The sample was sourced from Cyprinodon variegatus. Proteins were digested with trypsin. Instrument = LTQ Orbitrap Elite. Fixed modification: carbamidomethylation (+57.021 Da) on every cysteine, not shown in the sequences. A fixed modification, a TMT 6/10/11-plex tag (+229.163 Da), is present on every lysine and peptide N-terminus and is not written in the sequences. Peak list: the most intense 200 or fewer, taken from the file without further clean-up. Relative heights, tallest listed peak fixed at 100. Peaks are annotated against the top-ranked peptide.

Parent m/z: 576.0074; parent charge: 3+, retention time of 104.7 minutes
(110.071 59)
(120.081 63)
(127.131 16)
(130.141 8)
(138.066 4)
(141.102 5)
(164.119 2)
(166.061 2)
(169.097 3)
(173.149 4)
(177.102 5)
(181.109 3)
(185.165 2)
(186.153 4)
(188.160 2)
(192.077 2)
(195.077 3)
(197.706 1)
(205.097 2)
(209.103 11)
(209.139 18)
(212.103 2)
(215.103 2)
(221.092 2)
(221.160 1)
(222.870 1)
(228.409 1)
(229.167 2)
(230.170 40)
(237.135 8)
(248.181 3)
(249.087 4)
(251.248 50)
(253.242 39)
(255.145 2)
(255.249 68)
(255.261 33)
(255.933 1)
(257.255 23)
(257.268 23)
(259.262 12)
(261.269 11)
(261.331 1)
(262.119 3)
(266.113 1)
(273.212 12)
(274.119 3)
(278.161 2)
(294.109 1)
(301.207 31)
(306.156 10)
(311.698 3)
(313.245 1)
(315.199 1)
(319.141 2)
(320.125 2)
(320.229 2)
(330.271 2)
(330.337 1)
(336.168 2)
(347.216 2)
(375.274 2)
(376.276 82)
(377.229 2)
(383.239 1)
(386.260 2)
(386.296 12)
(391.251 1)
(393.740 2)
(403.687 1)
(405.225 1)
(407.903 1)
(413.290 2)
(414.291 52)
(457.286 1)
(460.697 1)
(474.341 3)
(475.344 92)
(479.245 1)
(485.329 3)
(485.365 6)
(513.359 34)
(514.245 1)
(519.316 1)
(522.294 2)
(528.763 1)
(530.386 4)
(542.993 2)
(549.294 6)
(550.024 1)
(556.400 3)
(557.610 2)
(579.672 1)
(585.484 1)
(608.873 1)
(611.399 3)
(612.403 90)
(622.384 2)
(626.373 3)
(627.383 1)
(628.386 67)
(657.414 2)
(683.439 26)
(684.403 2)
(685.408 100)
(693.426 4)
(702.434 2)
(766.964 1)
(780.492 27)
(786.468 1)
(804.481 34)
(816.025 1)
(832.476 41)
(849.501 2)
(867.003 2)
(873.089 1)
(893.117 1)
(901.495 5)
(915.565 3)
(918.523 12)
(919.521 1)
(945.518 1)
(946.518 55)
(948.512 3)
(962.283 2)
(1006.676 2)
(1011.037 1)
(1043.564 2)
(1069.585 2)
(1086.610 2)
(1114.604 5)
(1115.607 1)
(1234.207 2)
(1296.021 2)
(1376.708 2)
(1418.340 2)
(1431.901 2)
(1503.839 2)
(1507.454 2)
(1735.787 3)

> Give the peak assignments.
imm. H (110.071); imm. F (120.081); reporter (127.131); reporter (130.141); int. PA-CO (141.102); int. PA (169.097); int. GF-CO (177.102); int. AH-CO (181.109); int. GF (205.097); int. AH (209.103); int. HV-CO (209.139); int. NP (212.103); int. VN[+0.9840] (215.103); whole tag (230.170); int. HV (237.135); int. FN (262.119); a1 (273.212); b1 (301.207); int. PAH (306.156); int. GFN (319.141); int. N[+0.9840]GF (320.125); y1 (376.276); a2 (386.296); y9^3 (405.225); b2 (414.291); y2 (475.344); a3 (485.365); b3 (513.359); y3 (612.403); b4 (628.386); a5 (657.414); y4 (683.439); b5 (685.408); y5 (780.492); a6 (804.481); b6 (832.476); a7 (918.523); a7 M+1 (919.521); b7 (946.518); b8 (1043.564); a9 (1086.610); b9 (1114.604); b9 M+1 (1115.607)

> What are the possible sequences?
ALVN[+0.9840]GFNPAHVK
Estimated confidence: secure